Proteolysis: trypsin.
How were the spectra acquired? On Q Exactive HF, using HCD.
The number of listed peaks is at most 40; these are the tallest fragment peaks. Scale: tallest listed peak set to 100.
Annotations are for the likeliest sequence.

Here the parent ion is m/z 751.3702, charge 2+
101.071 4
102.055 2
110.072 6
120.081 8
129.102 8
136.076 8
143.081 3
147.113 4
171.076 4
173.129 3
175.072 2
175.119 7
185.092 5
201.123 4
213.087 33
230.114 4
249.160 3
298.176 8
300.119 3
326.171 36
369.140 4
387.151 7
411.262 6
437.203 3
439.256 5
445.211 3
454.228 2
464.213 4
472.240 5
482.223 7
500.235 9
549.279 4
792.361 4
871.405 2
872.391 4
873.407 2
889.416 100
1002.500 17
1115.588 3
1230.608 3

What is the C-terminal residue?
It is arginine (R).

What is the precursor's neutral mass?
It is 1500.726 Da, since (m/z − 1.00728) × 2 gives that value.

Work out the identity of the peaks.
ion	m/z
y1	175.12
y4	549.28
y7	792.36
y8	889.42
y8++	445.21
y9	1002.50
y10	1115.59
y11	1230.61
b2	175.07
b4	387.15
b5	500.24
y8-H2O	871.41
y8-NH3	872.39
b4-H2O	369.14
b5-H2O	482.22
a5	472.24
internal-SP	185.09
internal-PD	213.09
internal-SPD	300.12
internal-PDI	326.17
internal-PDII	439.26
Imm-E	102.06

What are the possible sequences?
{"SSPDIIPGGEWTSR": "very strong"}

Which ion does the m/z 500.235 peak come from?
The ion b5 accounts for m/z 500.235: the first 5 residues (SSPDI), charge 1+.

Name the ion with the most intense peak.
The peak at m/z 889.416 belongs to y8, i.e. the last 8 residues (PGGEWTSR), charge 1+.